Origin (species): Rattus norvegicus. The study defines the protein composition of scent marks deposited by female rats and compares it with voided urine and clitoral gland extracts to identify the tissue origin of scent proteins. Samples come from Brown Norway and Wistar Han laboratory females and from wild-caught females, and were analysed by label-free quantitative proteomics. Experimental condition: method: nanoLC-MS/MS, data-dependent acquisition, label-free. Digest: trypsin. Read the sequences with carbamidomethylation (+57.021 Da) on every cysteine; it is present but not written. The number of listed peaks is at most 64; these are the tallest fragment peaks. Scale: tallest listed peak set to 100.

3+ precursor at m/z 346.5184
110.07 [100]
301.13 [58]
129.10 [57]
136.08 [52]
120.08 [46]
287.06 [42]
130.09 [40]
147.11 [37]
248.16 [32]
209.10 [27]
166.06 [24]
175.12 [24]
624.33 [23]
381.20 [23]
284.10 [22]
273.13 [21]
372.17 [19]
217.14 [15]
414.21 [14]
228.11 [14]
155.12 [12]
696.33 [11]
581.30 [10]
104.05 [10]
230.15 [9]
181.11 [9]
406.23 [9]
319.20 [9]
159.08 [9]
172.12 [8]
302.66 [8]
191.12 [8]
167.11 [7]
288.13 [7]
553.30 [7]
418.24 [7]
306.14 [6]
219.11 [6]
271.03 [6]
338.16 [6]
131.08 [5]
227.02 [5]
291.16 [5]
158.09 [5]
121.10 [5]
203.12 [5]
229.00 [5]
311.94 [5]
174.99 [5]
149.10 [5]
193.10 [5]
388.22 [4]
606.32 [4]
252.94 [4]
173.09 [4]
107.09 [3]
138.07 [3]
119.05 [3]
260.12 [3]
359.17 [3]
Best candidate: LYHAFSATK [99%]
Mods: none; Monoisotopic mass: 1036.5342 Da; Precursor error: -0.8 ppm; Order not shown by the fragments: L1-Y2
Fragment annotation: 110.07 [immonium H] | 120.08 [immonium F] | 129.10 [y1-H2O] | 130.09 [y1-NH3] | 131.08 [int. SA-CO] | 136.08 [immonium Y] | 147.11 [y1] | 159.08 [int. SA] | 173.09 [int. AT] | 181.11 [int. HA-CO] | 191.12 [int. AF-CO] | 209.10 [int. HA] | 219.11 [int. AF] | 230.15 [y2-H2O] | 248.16 [y2] | 260.12 [int. SAT] | 273.13 [int. YH-CO] | 288.13 [int. AFS-H2O] | 301.13 [int. YH] | 306.14 [int. AFS] | 319.20 [y3] | 372.17 [int. YHA] | 381.20 [y7^2] | 388.22 [y4-H2O] | 406.23 [y4] | 414.21 [b3] | 553.30 [y5] | 606.32 [y6-H2O] | 624.33 [y6]